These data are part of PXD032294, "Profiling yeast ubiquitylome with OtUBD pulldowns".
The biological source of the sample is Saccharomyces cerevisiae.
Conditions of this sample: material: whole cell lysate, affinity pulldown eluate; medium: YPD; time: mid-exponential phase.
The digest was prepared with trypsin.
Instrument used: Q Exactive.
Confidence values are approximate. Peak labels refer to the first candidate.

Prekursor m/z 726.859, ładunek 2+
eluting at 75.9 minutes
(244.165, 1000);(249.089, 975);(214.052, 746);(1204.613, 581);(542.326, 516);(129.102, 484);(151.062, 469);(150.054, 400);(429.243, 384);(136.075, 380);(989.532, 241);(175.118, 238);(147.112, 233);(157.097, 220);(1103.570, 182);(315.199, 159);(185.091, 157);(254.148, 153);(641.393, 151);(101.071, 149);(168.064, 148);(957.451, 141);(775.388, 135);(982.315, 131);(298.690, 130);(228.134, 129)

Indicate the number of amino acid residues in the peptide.
Length: 13 residues.

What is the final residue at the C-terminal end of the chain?
Lysine, i.e. K.

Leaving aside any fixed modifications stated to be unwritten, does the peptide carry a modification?
Yes, list oxidation on M2.

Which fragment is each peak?
147.112 is y1+ +K; 244.165 is y2+ +P; 315.199 is y3+ +A; 429.243 is y4+ +N; 542.326 is y5+ +L; 641.393 is y6+ +V; 989.532 is y9+ +SNF; 1103.570 is y10+ +N; 1204.613 is y11+ +T; 249.089 is b2+ +TM(ox); 129.102 is y1-H2O+; 185.091 is b2-CH4SO+; 228.134 is LN internal

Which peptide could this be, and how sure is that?
TM(ox)TNSNFVLNAPK
Certainty: very high, 99%
Runners-up: nothing close

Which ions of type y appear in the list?
y1, y2, y3, y4, y5, y6, y9, y10 and y11.